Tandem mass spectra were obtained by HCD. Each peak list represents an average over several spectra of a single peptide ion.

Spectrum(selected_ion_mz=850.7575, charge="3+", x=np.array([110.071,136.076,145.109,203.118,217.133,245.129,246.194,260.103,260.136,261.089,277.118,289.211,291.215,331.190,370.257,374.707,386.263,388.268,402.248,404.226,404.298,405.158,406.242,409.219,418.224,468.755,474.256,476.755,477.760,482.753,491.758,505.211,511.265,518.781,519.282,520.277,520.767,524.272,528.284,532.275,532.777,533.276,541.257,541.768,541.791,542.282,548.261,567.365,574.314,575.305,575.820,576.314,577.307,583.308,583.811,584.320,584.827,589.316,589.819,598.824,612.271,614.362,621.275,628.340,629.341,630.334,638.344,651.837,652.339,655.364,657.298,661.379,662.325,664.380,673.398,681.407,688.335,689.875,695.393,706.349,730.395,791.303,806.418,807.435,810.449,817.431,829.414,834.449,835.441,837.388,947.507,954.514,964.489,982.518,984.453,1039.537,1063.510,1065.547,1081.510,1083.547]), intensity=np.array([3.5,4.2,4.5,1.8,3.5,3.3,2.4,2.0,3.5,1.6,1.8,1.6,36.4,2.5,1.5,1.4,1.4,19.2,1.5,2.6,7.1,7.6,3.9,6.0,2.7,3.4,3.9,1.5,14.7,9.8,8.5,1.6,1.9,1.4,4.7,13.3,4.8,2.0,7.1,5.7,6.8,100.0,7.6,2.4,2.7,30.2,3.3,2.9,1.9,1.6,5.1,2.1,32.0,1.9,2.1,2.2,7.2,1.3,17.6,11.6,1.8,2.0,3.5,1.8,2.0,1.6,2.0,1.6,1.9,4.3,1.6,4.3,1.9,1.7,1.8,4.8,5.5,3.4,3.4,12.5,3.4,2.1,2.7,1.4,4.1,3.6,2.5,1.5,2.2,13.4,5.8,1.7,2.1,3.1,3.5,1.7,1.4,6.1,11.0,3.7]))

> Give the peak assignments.
* 291.215 = y1 +K[iTRAQ4plex]
* 406.242 = y2 +D
* 577.307 = y4 +GN
* 706.349 = y5 +E
* 837.388 = y6 +M
* 984.453 = y7 +F
* 1081.510 = y8 +P
* 541.257 = y8^2
* 621.275 = y9^2 +C[Carbamidomethyl]
* 260.136 = b1 +[iTRAQ4plex]-D
* 661.379 = b3 +K[iTRAQ4plex]E
* 331.190 = b3^2
* 374.707 = b4^2 +S
* 835.441 = b5 +S
* 418.224 = b5^2
* 982.518 = b6 +F
* 491.758 = b6^2
* 1083.547 = b7 +T
* 542.282 = b7^2
* 598.824 = b8^2 +I
* 655.364 = b9^2 +L
* 688.335 = y5-H2O
* 1063.510 = y8-H2O
* 612.271 = y9-H2O^2
* 730.395 = b4-H2O
* 817.431 = b5-H2O
* 409.219 = b5-H2O^2
* 964.489 = b6-H2O
* 482.753 = b6-H2O^2
* 1065.547 = b7-H2O
* 533.276 = b7-H2O^2
* 589.819 = b8-H2O^2
* 807.435 = a5
* 954.514 = a6
* 217.133 = PF-CO internal
* 245.129 = PF internal
* 261.089 = ME internal
* 402.248 = K[iTRAQ4plex]E internal
* 405.158 = C[Carbamidomethyl]PF internal
* 505.211 = PFME internal
* 576.314 = K[iTRAQ4plex]ESS internal
* 145.109 = cleaved tag
* 541.768 = y8^2 iso1

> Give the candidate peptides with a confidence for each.
1. [iTRAQ4plex]-DK[iTRAQ4plex]ESSFTILC[Carbamidomethyl]PFMEGNDK[iTRAQ4plex] [99%]

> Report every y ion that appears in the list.
y1, y2, y4, y5, y6, y7, y8 and y9.